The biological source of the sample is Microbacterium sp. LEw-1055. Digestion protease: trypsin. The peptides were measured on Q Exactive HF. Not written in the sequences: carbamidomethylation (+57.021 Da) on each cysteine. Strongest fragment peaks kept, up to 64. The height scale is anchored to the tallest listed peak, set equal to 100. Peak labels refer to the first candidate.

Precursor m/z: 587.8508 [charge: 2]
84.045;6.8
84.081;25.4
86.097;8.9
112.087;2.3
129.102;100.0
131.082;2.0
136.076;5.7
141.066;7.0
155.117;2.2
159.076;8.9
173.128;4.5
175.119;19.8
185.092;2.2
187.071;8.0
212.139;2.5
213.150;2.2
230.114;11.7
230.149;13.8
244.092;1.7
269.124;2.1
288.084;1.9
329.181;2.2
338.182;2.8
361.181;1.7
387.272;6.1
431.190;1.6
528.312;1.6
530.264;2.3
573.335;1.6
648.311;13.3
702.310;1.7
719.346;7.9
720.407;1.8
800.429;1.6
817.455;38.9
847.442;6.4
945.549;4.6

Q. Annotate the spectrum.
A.
84.08 → immonium K-NH3
86.10 → immonium L/I
112.09 → immonium R-NH3
175.12 → y1
212.14 → b2-H2O
230.15 → b2
387.27 → y3
431.19 → int(PFAD)
530.26 → int(PFADV)
573.34 → y5
720.41 → y6
800.43 → y7-NH3
817.46 → y7
945.55 → y8

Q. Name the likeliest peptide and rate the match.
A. TKKPFADVIR, probability 0.99
Probably co-isolated: SAAVKAPGFGDR (2+, m/z 588.31): b2 159.08, b3 230.11, b4 329.18, b6 528.31, y6 648.31, y7 719.35, y8 847.44